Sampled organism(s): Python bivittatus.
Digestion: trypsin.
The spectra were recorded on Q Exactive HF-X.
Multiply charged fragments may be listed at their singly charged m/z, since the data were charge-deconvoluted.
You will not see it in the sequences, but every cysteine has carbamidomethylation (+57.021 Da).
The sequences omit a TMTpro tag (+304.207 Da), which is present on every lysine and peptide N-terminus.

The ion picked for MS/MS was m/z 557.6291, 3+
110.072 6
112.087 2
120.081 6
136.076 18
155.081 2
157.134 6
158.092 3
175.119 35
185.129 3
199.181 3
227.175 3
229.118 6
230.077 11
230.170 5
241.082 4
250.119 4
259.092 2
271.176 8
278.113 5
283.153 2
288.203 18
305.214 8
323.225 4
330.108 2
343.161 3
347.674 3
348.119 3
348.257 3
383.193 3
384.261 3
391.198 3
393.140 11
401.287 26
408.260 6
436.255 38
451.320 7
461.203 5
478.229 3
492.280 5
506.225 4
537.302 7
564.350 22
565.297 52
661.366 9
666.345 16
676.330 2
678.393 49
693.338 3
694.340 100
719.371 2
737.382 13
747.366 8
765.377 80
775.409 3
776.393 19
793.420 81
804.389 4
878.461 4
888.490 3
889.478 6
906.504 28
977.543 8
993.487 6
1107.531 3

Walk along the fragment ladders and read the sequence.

Converting the precursor at m/z 557.6291 (3+) to neutral mass gives 1669.865 Da.

y series, reading in from the C-terminus, initial value water plus a proton (19.018):
y1 175.119: +156.101 = R
y2 288.203: +113.084 = L/I
y3 401.287: +113.084 = L/I
y4 564.350: +163.063 = Y
y5 678.393: +114.043 = N
y6 793.420: +115.027 = D
y7 906.504: +113.084 = L/I
y8 977.543: +71.039 = A
Interval from the last y ion to the full peptide (MH+): 693.33 = an unassigned stretch

b series, N-terminal end first, starting from the mass of a proton (1.007):
b1 436.255: +435.248 = M with the terminal +304.21
b2 565.297: +129.042 = E
b3 694.340: +129.043 = E
b4 765.377: +71.037 = A
b5 878.461: +113.084 = L/I
b6 993.487: +115.026 = D
b7 1107.531: +114.044 = N

Peptide matched to the spectrum: MEEALDNYIIR, computed mass 1669.867 Da. The steps do not tell L from I, so the letters chosen there are not shown by the ladders.

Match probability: 99%
Fragment assignments:
694.34  b3
793.42  y6
765.38  b4
565.30  b2
678.39  y5
436.26  b1
175.12  y1
906.50  y7
401.29  y3
564.35  y4
776.39  y6-NH3
288.20  y2
136.08  imm. Y
666.35  a3
737.38  a4
230.08  int DN
393.14  int DNY
661.37  y5-NH3
271.18  y2-NH3
747.37  b4-H2O
305.21  intact tag
977.54  y8
537.30  a2
889.48  y7-NH3
229.12  int LD
993.49  b6
408.26  a1
157.13  int AL-CO
278.11  int NY
878.46  b5
241.08  int EE-H2O
250.12  int NY-CO
506.23  int LDNY
185.13  int AL
384.26  y3-NH3
1107.53  b7
391.20  int NYI
775.41  y6-H2O
158.09  y1-NH3
199.18  int II-CO
888.49  y7-H2O
227.18  int II
343.16  int LDN
676.33  b3-H2O
259.09  int EE
112.09  imm. R-NH3